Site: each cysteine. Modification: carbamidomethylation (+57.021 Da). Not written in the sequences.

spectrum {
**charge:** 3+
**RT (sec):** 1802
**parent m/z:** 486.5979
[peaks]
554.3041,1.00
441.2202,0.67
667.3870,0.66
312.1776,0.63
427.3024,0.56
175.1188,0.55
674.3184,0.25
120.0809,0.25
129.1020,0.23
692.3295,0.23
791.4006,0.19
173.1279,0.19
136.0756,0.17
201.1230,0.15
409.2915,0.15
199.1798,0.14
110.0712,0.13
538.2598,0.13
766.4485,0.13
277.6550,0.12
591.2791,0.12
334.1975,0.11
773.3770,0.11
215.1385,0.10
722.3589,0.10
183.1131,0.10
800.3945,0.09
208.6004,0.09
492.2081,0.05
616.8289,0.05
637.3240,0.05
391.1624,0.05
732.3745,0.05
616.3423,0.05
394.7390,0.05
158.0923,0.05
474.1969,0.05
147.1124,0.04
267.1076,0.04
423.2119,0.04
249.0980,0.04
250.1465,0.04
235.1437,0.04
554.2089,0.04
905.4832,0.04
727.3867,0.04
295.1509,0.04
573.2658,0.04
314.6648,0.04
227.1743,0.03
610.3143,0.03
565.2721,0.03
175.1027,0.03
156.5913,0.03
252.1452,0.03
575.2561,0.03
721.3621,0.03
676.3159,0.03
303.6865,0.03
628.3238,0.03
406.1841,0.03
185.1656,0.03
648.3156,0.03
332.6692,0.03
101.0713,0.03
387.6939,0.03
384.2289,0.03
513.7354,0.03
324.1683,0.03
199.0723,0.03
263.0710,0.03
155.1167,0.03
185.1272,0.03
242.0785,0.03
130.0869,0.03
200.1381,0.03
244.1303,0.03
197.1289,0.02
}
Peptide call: M(+15.99)DKTVTVLIEHR
Est. probability: 0.99
Also possible: none close
PTMs: oxidation on M1 | Chemical formula: C62H108N18O20S | Calculated mass: 1456.7708 Da | Precursor mass error: +0.7 ppm | Share of listed intensity explained: 66% | Bonds covered: 10 of 11 | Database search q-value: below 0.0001 | Order not shown by the fragments: M1-D2
Peak identities:
- y1, 175.12
- y2, 312.18
- y2++, 156.59
- y3, 441.22
- y4, 554.30
- y4++, 277.66
- y5, 667.39
- y5++, 334.20
- y6, 766.45
- b2, 263.07
- b3, 391.16
- b4, 492.21
- b5, 591.28
- b6, 692.33
- b7, 791.40
- y1-NH3, 158.09
- y2-NH3, 295.15
- y3-H2O, 423.21
- b2-CH4SO, 199.07
- b4-H2O, 474.20
- b5-H2O, 573.27
- b6-H2O, 674.32
- b7-H2O, 773.38
- b7-NH3++, 387.69
- int. TV-CO, 173.13
- int. TV-H2O, 183.11
- int. LI-CO, 199.18
- int. TV, 201.12
- int. LI, 227.17
- int. DK, 244.13
- int. EH-H2O, 249.10
- int. EH, 267.11
- immonium H, 110.07

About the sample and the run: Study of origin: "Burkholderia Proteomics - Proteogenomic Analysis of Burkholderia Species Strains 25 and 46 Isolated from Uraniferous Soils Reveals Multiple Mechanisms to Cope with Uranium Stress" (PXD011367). The origin of the sample is Burkholderia sp. H5.7(2011). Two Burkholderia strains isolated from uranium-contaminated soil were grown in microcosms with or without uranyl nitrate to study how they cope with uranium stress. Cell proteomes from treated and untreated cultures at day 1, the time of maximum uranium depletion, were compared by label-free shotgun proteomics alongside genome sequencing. Digestion enzyme: trypsin. The instrument in this experiment was Q Exactive.